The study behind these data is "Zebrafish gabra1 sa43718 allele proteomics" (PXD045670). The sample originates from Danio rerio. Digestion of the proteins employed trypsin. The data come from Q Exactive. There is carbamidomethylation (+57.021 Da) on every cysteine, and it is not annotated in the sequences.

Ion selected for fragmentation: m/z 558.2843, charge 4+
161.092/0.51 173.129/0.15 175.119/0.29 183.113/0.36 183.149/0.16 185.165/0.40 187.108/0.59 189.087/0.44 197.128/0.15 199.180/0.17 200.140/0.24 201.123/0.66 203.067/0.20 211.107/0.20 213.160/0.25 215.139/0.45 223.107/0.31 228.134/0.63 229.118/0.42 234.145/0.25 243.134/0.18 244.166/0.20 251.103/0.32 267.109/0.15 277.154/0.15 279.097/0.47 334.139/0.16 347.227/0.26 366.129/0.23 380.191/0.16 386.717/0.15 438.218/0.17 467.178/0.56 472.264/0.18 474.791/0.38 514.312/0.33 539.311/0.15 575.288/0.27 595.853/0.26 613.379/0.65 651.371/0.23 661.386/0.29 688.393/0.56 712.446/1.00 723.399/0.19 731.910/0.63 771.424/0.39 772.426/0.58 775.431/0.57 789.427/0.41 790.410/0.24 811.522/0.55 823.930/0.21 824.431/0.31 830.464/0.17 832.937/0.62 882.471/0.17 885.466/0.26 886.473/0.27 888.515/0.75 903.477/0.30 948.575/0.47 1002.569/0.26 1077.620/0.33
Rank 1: TSYDVSDSGQLEHVVVNRPK (99%)
Modified residues: none
Elemental formula: C95H152N28O34
Monoisotopic mass: 2229.1026 Da
Precursor mass error: +2.5 ppm
Cleavages seen: 14 of 19
Source protein: ATP-dependent 6-phosphofructokinase (pfkpa, A0AB32TIC1)
Residues: 811-830
Species: Danio rerio
Residues whose order the peaks leave open: T1-S2, Y3-D4, G9-Q10, N17-R18, P19-K20
Assignments:
ion	m/z
a(2)	161.092
internal VS	187.108
b(2)	189.087
internal SD	203.067
internal LE-CO	215.139
internal SY-CO	223.107
internal LE	243.134
y(2)	244.166
internal SY	251.103
internal EH	267.109
internal YD	279.097
b(3)-H2O	334.139
internal SYD	366.129
internal LEH	380.191
b(4)	467.178
y(8)++	474.791
y(4)	514.312
y(9)++	539.311
y(10)++	595.853
y(5)	613.379
y(11)-NH3++	651.371
y(12)++	688.393
y(6)	712.446
y(13)-NH3++	723.399
y(13)++	731.910
y(14)++	789.427
y(7)	811.522
y(15)-H2O++	823.930
y(15)-NH3++	824.431
y(15)++	832.937
y(16)++	882.471
y(8)	948.575
y(9)	1077.620